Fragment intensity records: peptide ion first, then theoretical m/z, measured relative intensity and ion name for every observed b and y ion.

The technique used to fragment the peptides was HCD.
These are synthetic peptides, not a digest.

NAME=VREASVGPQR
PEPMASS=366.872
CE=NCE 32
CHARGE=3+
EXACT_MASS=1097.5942
175.119  25 y1
193.113  1 b3++
200.619  33 y3++
229.130  9 y4++
256.177  5 b2
272.148  3 b5++
303.178  29 y2
385.219  9 b3
400.230  43 y3
422.220  1 y8++
456.257  14 b4
457.252  100 y4
543.289  71 b5
556.320  9 y5
642.357  5 b6
643.352  2 y6
699.378  4 b7

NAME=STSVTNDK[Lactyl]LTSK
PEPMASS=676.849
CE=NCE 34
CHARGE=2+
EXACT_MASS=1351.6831
147.113  13 y1
189.087  21 b2
234.145  13 y2
276.119  8 b3
335.193  26 y3
375.187  2 b4
448.277  17 y4
476.235  2 b5
489.759  3 y8++
648.393  20 y5
763.420  20 y6
877.463  36 y7
978.510  100 y8
1077.579  19 y9
1164.611  33 y10

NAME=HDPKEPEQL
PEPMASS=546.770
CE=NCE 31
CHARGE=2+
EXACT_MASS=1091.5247
132.102  3 y1
253.093  100 b2
260.160  9 y2
352.672  2 b6++
389.203  1 y3
417.193  6 b7++
481.222  10 b8++
486.256  30 y4
607.283  10 b5
615.298  3 y5
743.393  3 y6
833.379  10 b7
840.446  53 y7
955.473  5 y8
961.437  2 b8

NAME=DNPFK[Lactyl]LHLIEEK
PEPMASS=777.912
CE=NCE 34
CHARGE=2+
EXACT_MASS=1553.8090
147.113  100 y1
230.077  100 b2
276.155  64 y2
327.130  39 b3
405.198  28 y3
474.198  17 b4
518.282  43 y4
631.366  39 y5
663.377  78 y10++
674.314  32 b5
768.425  86 y6
881.509  88 y7
924.457  25 b7
1081.625  60 y8
1150.625  33 b9
1228.694  26 y9
1325.746  27 y10

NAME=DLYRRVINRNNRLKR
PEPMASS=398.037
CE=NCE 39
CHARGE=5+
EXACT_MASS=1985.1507
175.119  100 y1
208.653  2 y3++
229.118  4 b2
303.214  18 y2
319.534  26 y7+++
343.725  6 y5++
352.696  12 b5++
395.243  7 y9+++
396.232  2 b9+++
400.746  15 y6++
402.230  8 b6++
416.298  14 y3
428.265  5 y10+++
434.246  8 b10+++
458.772  8 b7++
515.793  4 b8++
593.844  3 b9++

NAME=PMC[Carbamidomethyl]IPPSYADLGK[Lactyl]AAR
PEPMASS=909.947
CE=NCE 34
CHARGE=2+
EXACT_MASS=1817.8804
175.119  7 y1
229.101  14 b2
246.156  1 y2
317.193  1 y3
517.309  1 y4
574.331  3 y5
610.817  4 y11++
659.344  30 y12++
687.415  15 y6
783.353  1 b7
802.442  4 y7
822.892  1 b15++
873.479  4 y8
1036.542  4 y9
1123.574  6 y10
1220.627  18 y11
1317.680  100 y12
1430.764  5 y13

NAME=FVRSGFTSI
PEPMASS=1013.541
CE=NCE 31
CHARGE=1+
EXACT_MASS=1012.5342
247.144  54 b2
320.182  17 y3
403.245  100 b3
490.277  28 b4
547.299  15 b5
611.304  20 y6
694.367  19 b6
767.405  38 y7
795.415  30 b7
882.447  62 b8

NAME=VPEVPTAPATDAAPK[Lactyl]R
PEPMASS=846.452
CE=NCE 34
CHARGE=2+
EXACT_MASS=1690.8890
175.119  9 y1
197.128  11 b2
326.171  58 b3
425.239  12 b4
472.288  5 y3
499.767  2 y9++
535.285  1 y10++
543.325  2 y4
614.362  17 y5
634.336  8 y12++
683.870  2 y13++
729.389  2 y6
796.918  1 y15++
830.437  2 y7
901.474  3 y8
998.527  42 y9
1069.564  7 y10
1170.611  7 y11
1267.664  100 y12
1366.733  4 y13
1495.775  5 y14

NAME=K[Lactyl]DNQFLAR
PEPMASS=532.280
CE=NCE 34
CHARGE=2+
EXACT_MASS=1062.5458
175.119  100 y1
246.156  3 y2
316.150  3 b2
359.240  31 y3
506.309  4 y4
634.367  3 y5
748.410  8 y6
863.437  9 y7

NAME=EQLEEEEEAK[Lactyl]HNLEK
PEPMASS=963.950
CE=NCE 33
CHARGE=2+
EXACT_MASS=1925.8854
147.113  14 y1
258.108  100 b2
276.155  17 y2
371.193  21 b3
389.239  11 y3
500.235  9 b4
503.282  37 y4
585.293  2 y9++
629.278  5 b5
640.341  76 y5
649.815  3 y10++
714.336  7 y11++
758.320  3 b6
778.857  8 y12++
835.399  18 y13++
840.457  40 y6
887.363  4 b7
911.495  45 y7
1016.405  2 b8
1040.537  37 y8
1169.580  44 y9
1298.622  55 y10
1424.618  2 b11
1427.665  57 y11
1538.661  19 b12
1556.708  44 y12
1651.745  5 b13
1669.792  26 y13
1780.787  3 b14

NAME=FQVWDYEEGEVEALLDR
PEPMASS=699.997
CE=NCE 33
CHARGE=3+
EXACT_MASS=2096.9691
175.119  70 y1
276.134  59 b2
290.146  27 y2
375.203  22 b3
403.230  40 y3
516.314  37 y4
561.282  6 b4
587.351  86 y5
676.309  10 b5
716.394  100 y6
815.462  52 y7
839.372  11 b6
944.505  12 y8
968.415  14 b7
1001.526  31 y9
1097.457  21 b8
1130.569  9 y10
1154.479  8 b9
1259.611  4 y11
1283.521  9 b10

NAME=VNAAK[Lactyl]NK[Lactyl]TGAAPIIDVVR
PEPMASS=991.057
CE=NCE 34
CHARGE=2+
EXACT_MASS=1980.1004
175.119  21 y1
214.119  22 b2
274.187  6 y2
285.156  36 b3
356.193  13 b4
373.256  36 y3
488.283  18 y4
556.309  7 b5
601.367  10 y5
670.352  5 b6
714.451  3 y6
811.504  75 y7
870.468  8 b7
882.541  42 y8
953.578  17 y9
1010.599  87 y10
1111.647  100 y11
1311.763  40 y12
1425.806  73 y13
1608.859  2 b15
1625.922  17 y14
1696.959  4 y15